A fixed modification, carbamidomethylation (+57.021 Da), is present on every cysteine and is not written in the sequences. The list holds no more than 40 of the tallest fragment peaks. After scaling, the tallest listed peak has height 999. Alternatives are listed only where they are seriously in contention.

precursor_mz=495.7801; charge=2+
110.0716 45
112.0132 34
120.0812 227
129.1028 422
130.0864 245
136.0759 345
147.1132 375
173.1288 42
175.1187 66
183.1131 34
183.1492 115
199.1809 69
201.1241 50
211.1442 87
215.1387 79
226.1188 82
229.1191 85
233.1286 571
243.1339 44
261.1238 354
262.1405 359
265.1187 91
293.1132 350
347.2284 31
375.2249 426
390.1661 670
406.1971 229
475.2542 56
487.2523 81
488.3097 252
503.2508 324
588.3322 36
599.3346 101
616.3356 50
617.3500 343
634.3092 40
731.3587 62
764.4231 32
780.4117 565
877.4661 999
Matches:
#1 IPYEILDK - high
Modifications: none
Elemental formula: C47H75N9O14
Monoisotopic mass: 989.5433 Da
Precursor mass error: +2.3 ppm
Explained intensity: 89%
From protein: GMP synthase [glutamine-hydrolyzing] (guaA, S5ZS62)
Location: 474-481
Precursor neutral mass: 989.546 Da
Order not fixed by the main ion series: none
Annotation: 147.11 -> y1, 262.14 -> y2, 375.22 -> y3, 488.31 -> y4, 617.35 -> y5, 780.41 -> y6, 877.47 -> y7, 211.14 -> b2, 503.25 -> b4, 616.34 -> b5, 129.10 -> y1-H2O, 130.09 -> y1-NH3, 183.15 -> a2, 475.25 -> a4, 201.12 -> int LD-CO, 215.14 -> int EI-CO, 229.12 -> int LD, 233.13 -> int PY-CO, 243.13 -> int EI, 261.12 -> int PY, 265.12 -> int YE-CO, 293.11 -> int YE, 390.17 -> int PYE, 406.20 -> int YEI, 731.36 -> int PYEILD, 136.08 -> imm Y

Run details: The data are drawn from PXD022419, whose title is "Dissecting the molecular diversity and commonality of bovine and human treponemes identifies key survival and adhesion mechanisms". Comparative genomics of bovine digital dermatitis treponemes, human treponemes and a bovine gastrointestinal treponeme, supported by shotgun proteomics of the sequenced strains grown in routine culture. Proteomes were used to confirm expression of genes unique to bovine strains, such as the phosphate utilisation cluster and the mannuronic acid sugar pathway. The sample: organism: Treponema pedis; material: cell pellet. Digestion: trypsin. Recorded on Q Exactive.